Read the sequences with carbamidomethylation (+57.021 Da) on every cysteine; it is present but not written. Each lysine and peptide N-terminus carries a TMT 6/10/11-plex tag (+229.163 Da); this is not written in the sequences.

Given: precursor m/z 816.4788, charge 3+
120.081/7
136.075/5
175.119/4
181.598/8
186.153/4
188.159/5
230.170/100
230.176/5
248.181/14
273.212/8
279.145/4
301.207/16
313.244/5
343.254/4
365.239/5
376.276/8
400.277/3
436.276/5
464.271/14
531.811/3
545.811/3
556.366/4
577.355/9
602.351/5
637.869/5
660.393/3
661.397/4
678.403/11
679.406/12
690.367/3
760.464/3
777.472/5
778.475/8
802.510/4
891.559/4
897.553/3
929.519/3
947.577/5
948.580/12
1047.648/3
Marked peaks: y1 175.119; y9 897.553; b1 343.254; b7(2+) 545.811; b8(2+) 602.351; b9(2+) 637.869; Y immonium 136.075; tag ion 230.170
Best match: IYREEGILALYSGIAPALLR, probability 90%
Modifications: only the fixed ones; Mass error: -0.2 ppm; Backbone bonds with an ion: 6 of 19; Protein: Solute carrier family 25 member 14 (Slc25a14, A0A8I6A296); Protein positions: 113-132; Observed mass: 2446.415 Da; Residues whose order the peaks leave open: Y2-I7, L10-Y11, S12-L19

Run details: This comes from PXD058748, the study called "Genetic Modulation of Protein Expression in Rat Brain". This sample is of Rattus norvegicus origin. Conditions of this sample: material: whole brain. The protease here was trypsin. Acquisition: HCD on Orbitrap Fusion.